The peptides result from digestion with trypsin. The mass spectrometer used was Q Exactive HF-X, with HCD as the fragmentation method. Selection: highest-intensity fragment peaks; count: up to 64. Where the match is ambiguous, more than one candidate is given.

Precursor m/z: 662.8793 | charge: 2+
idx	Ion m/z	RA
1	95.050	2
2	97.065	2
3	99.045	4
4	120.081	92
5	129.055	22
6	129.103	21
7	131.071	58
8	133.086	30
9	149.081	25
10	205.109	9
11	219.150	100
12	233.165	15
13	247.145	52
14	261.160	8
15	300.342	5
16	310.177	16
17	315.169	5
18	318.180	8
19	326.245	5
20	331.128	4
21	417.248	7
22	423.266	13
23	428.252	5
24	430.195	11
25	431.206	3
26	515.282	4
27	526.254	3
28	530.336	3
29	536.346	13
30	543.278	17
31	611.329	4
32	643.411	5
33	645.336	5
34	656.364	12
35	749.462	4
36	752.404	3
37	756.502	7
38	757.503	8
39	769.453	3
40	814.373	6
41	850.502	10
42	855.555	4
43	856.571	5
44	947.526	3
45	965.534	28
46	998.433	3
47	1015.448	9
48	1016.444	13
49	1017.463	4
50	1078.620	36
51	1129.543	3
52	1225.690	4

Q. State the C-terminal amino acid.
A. Lysine, symbol K.

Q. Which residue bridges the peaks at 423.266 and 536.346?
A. Subtraction gives 113.080, which matches the residue mass of leucine or isoleucine (L/I) (113.084).

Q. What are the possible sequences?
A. VFLDTNVLIYK
How sure: near certain

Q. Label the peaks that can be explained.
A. a2 = 219.150, imm. F = 120.081, b2 = 247.145, y9 = 1078.620, y8 = 965.534, y1-H2O = 129.103, y2 = 310.177, int. FL-CO = 233.165, y3 = 423.266, y4 = 536.346, int. DTNV = 430.195, y7 = 850.502, int. FL = 261.160, y7-NH3 2+ = 417.248, int. VLI = 326.245, int. TNVL = 428.252, int. TNV = 315.169, int. DTN = 331.128, y6 = 749.462, y10 = 1225.690, y8-H2O = 947.526

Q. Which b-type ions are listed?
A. b2.

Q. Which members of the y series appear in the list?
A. y2, y3, y4, y6, y7, y8, y9 and y10.